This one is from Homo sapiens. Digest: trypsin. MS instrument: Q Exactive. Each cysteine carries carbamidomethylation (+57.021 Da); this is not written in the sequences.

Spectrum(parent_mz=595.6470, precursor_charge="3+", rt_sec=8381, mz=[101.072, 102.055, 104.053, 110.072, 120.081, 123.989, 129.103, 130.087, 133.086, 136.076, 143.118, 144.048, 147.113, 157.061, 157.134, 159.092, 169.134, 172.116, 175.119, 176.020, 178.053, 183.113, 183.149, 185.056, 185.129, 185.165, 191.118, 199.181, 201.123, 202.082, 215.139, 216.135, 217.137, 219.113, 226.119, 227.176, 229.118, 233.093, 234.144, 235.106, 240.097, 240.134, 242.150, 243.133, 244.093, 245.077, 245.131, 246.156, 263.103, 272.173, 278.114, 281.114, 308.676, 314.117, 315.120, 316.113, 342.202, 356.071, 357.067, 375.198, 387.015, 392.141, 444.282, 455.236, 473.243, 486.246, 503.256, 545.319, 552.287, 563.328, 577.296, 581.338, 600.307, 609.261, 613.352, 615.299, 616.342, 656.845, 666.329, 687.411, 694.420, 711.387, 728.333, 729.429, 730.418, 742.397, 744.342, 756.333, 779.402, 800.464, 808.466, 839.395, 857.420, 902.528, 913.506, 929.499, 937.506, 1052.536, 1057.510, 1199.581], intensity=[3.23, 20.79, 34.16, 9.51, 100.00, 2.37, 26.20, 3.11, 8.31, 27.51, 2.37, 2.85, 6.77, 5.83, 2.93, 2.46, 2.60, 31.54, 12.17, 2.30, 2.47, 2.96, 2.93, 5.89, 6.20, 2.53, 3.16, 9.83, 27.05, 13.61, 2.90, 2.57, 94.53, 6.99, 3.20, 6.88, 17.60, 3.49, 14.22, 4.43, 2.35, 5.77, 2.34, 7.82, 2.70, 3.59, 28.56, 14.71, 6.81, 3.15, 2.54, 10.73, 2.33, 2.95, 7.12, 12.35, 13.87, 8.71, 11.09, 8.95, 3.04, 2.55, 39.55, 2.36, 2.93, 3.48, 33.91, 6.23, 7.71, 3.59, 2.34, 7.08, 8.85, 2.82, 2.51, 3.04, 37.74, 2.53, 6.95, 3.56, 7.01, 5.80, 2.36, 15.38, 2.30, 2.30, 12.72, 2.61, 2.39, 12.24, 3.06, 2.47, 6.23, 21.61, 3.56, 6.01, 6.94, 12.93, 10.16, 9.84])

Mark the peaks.
147.113 -> y1, 234.144 -> y2, 444.282 -> y4, 581.338 -> y5, 694.420 -> y6, 808.466 -> y7, 937.506 -> y8, 1052.536 -> y9, 600.307 -> y10²⁺, 656.845 -> y11²⁺, 245.131 -> b2, 473.243 -> b4, 129.103 -> y1-H2O, 130.087 -> y1-NH3, 216.135 -> y2-H2O, 563.328 -> y5-H2O, 455.236 -> b4-H2O, 217.137 -> a2, 342.202 -> internal LLD, 102.055 -> E immonium, 104.053 -> M immonium, 110.072 -> H immonium, 120.081 -> F immonium

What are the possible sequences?
MLLDIFDENLHPLSK
Confidence: almost certain